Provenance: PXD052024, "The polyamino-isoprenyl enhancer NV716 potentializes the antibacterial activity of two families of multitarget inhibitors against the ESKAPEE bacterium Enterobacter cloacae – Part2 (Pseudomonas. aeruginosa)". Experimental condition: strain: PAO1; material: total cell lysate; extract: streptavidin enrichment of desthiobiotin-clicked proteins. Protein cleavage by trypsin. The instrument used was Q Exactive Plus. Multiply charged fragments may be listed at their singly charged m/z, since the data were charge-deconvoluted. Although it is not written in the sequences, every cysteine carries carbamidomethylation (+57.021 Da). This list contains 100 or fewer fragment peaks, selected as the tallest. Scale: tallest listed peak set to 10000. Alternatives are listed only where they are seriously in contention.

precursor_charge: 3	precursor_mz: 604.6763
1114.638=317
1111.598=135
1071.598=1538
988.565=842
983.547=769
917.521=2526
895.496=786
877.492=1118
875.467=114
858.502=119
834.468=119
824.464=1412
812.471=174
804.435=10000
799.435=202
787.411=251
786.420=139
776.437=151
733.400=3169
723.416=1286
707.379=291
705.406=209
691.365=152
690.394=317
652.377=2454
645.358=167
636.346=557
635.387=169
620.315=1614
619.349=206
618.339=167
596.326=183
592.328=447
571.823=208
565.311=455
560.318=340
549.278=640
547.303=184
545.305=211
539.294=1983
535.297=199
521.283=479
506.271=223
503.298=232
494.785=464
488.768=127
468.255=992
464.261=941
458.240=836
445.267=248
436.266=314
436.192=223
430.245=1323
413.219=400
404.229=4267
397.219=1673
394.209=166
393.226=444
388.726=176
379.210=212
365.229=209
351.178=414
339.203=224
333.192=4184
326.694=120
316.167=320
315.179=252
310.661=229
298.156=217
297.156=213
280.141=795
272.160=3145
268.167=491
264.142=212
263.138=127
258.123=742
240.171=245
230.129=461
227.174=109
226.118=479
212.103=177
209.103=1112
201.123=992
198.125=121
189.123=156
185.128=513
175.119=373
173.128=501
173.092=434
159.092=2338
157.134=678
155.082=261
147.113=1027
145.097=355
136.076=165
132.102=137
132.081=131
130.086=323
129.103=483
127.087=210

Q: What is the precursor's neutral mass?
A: Take the m/z, subtract 1.00728, multiply what remains by 3, and you get 1811.007 Da.

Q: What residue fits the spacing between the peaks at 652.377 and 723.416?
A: The interval measures 71.039 and matches alanine (A), residue mass 71.037.

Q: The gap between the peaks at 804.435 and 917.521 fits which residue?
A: A gap of 113.086 fits leucine or isoleucine (L/I), residue mass 113.084.

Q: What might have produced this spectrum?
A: NPSHLAIAIATAIAAHAGL (confidence 99%)

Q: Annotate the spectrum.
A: y1 at 132.102, AT-CO internal at 145.097, AT-H2O internal at 155.082, LA-CO internal at 157.134, AT internal at 173.092, LA internal at 185.128, y2 at 189.123, AH internal at 209.103, b2 at 212.103, AAH internal at 280.141, b6++ at 310.661, y7++ at 326.694, AAHA internal at 351.178, y4-H2O at 379.210, IAAH internal at 393.226, b8-NH3++ at 394.209, y4 at 397.219, b4 at 436.192, y5 at 468.255, b10++ at 494.785, PSHLA internal at 506.271, a5 at 521.283, y6 at 539.294, b11++ at 545.305, b5 at 549.278, b12-H2O++ at 571.823, b6 at 620.315, y7 at 652.377, a7 at 705.406, y8 at 723.416, b7 at 733.400, a8 at 776.437, b8-H2O at 786.420, b8-NH3 at 787.411, b8 at 804.435, y9 at 824.464, y10-H2O at 877.492, y10 at 895.496, b9 at 917.521, b10 at 988.565, b11-H2O at 1071.598